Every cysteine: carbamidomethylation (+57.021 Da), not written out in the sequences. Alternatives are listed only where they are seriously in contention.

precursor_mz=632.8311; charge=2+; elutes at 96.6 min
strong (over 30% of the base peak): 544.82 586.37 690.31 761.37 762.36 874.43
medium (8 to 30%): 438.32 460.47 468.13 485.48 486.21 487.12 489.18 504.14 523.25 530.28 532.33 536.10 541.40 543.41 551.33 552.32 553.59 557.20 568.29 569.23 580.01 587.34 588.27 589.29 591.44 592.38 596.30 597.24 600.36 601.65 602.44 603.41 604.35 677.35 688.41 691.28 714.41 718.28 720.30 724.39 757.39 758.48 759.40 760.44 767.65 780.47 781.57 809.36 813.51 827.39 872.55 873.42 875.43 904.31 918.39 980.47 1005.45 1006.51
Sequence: TGTMLACYLVK(+8.01), probability 99%
Modified residues: a heavy SILAC label on K11; Elemental formula: C49[13C]6H93N11[15N]2O16S2; Error: +2.4 ppm; Explained intensity: 39%; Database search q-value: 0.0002; Source protein: Dual specificity protein phosphatase 23 (DUSP23, Q9BVJ7); Protein's organism: Homo sapiens
What each peak is: 486.21 is b5-H2O; 487.12 is b5-H2O isotope; 504.14 is b5; 530.28 is y4; 544.82 is y9-H2O 2+; 557.20 is b6-H2O; 690.31 is y5; 691.28 is y5 isotope; 761.37 is y6; 762.36 is y6 isotope; 874.43 is y7; 875.43 is y7 isotope; 1005.45 is y8; 1006.51 is y8 isotope

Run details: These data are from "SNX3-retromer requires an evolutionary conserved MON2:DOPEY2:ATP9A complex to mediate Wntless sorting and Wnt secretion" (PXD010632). This one is from Homo sapiens. The study identifies interaction partners of the retromer-associated sorting nexin SNX3 in human cells to understand how SNX3-retromer sorts the Wnt chaperone Wntless. GFP, GFP-SNX3 and GFP-SNX12 expressing RPE-1 cells were SILAC-labelled, immunoisolated with GFP traps, pooled and analysed together in one multiplexed LC-MS/MS dataset. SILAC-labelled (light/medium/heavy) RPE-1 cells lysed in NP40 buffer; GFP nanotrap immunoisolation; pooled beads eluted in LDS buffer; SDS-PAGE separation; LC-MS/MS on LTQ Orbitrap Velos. Conditions of this sample: strain: RPE-1; material: cell lysate; extract: GFP nanotrap immunoprecipitation; silac channels: GFP (light), GFP-SNX3 (medium), GFP-SNX12 (heavy). For digestion, trypsin was used. The instrument in this experiment was LTQ Orbitrap Velos; ions were fragmented by CID. Expect fragment mass errors of up to 0.5 m/z.